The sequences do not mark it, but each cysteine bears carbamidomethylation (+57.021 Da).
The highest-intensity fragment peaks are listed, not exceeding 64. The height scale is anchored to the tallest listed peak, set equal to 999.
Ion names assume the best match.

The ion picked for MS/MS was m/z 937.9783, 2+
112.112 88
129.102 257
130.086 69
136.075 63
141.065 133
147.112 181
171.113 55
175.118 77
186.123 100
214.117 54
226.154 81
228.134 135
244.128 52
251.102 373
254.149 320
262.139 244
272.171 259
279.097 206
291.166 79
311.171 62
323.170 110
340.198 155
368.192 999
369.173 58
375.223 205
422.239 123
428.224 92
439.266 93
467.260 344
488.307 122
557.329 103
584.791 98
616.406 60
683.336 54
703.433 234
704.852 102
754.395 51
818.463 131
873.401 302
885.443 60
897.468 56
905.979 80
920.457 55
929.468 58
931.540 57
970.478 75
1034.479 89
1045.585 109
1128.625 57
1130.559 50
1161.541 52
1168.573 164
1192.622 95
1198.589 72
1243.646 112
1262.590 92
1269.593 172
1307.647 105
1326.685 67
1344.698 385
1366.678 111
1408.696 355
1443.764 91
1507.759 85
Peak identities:
b4 368.192
y12-CH4SO 1344.698
y12 1408.696
b5 467.260
b3 254.149
y1-H2O 129.102
y2 262.139
y6 703.433
y3 375.223
y1 147.112
a4 340.198
internal LN 228.134
b2 141.065
y7 818.463
y4 488.307
y11-CH4SO 1243.646
y9 1045.585
y11 1307.647
y12++ 704.852
internal NV-CO 186.123
y10 1192.622
a5 439.266
y13-CH4SO 1443.764
y13 1507.759
a3 226.154
precursor-CH4SO++ 905.979
y1-NH3 130.086
y5 616.406
precursor-NH3++ 929.468
y8 931.540
y10-CH4SO 1128.625
internal GL 171.113
internal NV 214.117
b7 683.336
y2-H2O 244.128
Assignment: [+26.0157]-GGLNVTDM[+15.9949]NLDSKLLDK (highly likely, 90%)
PTMs: an acetaldehyde adduct on the N-terminus and oxidation on M8; Error: -1.9 ppm; Share of listed intensity explained: 64%; Backbone bonds with an ion: 15 of 16; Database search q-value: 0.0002; From protein: Uncharacterized protein (CTM62_04450, A0A2D3M3Q3); Residues: 31-47; Order not fixed by the main ion series: G1-G2

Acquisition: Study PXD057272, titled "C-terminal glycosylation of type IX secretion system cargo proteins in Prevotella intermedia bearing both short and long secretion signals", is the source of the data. The sample was obtained from Prevotella intermedia ATCC 25611 = DSM 20706. The sample: strain: ATCC 25611; medium: brain-heart infusion and tryptic soy broth with hemin, vitamin K and cysteine; time: 24 h growth. Enzyme: trypsin. Instrument = Orbitrap Fusion Lumos.